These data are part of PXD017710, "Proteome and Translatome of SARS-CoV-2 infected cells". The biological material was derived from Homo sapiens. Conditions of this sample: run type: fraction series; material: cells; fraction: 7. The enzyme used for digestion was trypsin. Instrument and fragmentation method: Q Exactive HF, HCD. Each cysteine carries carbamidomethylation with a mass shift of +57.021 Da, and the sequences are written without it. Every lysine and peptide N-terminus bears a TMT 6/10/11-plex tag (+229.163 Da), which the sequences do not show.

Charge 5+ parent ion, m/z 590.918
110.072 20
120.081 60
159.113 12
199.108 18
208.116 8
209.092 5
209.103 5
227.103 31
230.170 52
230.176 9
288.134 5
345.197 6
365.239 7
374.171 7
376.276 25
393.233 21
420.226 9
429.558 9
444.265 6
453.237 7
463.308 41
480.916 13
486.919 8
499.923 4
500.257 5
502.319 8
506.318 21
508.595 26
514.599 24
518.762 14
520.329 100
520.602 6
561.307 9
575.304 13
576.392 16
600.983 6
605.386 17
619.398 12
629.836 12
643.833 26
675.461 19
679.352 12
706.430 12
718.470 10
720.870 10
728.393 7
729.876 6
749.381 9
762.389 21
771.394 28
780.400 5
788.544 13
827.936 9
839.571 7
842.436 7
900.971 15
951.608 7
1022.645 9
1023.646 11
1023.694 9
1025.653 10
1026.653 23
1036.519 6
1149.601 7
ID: DVFHNHGIHATTIQPEFASVGSK (confidence 0.99)
PTMs: only the fixed ones
Molecular formula: C127[13C]8H206N34[15N]2O38
Calculated mass: 2949.5503 Da
Bonds covered: 16 of 22
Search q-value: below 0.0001
Source protein: Proton-coupled zinc antiporter SLC30A1 (SLC30A1, Q9Y6M5)
Protein's organism: Homo sapiens
Neutral mass: 2949.554 Da
Fragment assignments: 376.276: y1, 463.308: y2, 520.329: y3, 619.398: y4, 706.430: y5, 345.197: b1, 444.265: b2, 728.393: b4, 842.436: b5, 1036.519: b7, 518.762: b7^2, 1149.601: b8, 575.304: b8^2, 643.833: b9^2, 429.558: b9^3, 679.352: b10^2, 453.237: b10^3, 729.876: b11^2, 486.919: b11^3, 780.400: b12^2, 520.602: b12^3, 900.971: b14^2, 600.983: b14^3, 502.319: y3-H2O, 720.870: b11-H2O^2, 771.394: b12-H2O^2, 827.936: b13-H2O^2, 199.108: internal PE-CO, 209.092: internal PE-H2O, 209.103: internal HA, 227.103: internal PE, 374.171: internal PEF, 110.072: imm. H, 120.081: imm. F, 230.170: whole tag